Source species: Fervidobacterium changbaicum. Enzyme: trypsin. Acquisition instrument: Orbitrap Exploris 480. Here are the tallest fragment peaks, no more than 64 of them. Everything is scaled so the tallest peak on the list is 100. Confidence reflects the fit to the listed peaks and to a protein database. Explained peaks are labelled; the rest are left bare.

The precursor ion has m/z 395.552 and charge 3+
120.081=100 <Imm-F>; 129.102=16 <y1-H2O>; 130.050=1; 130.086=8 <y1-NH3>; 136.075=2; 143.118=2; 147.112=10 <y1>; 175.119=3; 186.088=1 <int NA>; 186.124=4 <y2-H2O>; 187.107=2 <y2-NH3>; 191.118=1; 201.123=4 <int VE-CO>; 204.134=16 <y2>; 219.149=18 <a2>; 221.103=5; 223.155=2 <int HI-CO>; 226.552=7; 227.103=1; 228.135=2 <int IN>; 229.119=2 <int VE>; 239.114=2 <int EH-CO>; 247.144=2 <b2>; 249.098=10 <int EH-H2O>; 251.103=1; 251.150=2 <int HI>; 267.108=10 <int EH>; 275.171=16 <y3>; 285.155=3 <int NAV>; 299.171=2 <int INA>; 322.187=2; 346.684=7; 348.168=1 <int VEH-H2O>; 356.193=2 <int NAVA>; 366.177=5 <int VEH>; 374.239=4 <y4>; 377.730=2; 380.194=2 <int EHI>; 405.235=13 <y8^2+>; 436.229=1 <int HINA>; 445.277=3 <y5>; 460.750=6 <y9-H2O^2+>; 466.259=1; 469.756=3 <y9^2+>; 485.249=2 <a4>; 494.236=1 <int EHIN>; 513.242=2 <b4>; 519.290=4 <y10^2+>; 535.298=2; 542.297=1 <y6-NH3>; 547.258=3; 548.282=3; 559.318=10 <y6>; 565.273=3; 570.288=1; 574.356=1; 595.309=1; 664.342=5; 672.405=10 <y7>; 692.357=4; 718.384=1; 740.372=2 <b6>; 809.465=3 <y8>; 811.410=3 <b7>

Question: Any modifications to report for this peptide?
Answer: No, nothing to report.

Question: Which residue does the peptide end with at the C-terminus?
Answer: It is lysine (K).

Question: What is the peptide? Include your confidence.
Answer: FVEHINAVAGK
Conf.: high

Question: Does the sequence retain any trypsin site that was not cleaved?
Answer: Zero.

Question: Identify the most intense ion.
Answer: m/z 120.081 is labelled Imm-F, which refers to the immonium ion of phenylalanine.